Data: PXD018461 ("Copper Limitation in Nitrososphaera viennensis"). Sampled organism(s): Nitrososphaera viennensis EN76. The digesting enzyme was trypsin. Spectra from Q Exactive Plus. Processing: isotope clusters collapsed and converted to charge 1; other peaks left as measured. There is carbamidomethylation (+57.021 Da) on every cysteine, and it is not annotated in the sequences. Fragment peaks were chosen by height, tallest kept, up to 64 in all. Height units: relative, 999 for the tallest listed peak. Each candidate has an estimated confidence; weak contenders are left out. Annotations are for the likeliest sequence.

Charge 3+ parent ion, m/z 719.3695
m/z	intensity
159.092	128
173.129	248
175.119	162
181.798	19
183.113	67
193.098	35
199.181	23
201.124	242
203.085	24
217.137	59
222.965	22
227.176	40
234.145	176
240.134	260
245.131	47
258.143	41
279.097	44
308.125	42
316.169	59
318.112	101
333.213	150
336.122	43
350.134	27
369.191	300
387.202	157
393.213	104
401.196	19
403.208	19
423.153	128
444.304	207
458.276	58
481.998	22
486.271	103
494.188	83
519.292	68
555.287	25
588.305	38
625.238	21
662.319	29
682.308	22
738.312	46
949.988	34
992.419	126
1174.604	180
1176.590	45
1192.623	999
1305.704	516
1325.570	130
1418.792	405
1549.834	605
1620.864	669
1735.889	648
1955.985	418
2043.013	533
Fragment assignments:
175.119 → y(1) +R
444.304 → y(3) +RL
1192.623 → y(11)
1305.704 → y(12) +I
1418.792 → y(13) +I
1549.834 → y(14) +M
1620.864 → y(15) +A
1735.889 → y(16) +D
949.988 → y(17)++ +Y
1955.985 → y(18) +G
2043.013 → y(19) +S
201.124 → b(2) +IS
258.143 → b(3) +G
738.312 → b(7)
1174.604 → y(11)-H2O
588.305 → y(11)-NH3++
183.113 → b(2)-H2O
240.134 → b(3)-H2O
173.129 → a(2)
199.181 → int(II-CO)
203.085 → int(AM)
217.137 → int(MI-CO)
227.176 → int(II)
245.131 → int(MI)
279.097 → int(YD)
308.125 → int(SGY)
316.169 → int(AMI)
318.112 → int(DAM)
336.122 → int(GYD)
350.134 → int(YDA)
423.153 → int(SGYD)
Putative peptide: ISGYDAMIIPGGFAFGDRLR [near certain, 99%]
Theoretical neutral mass: 2155.0884 Da | Explained intensity: 79% | Cleavages seen: 11 of 19 | Source protein: Phosphoribosylformylglycinamidine synthase subunit PurQ (purQ, A0A060HGZ6) | Position in protein: 39-58 | Organism: Nitrososphaera viennensis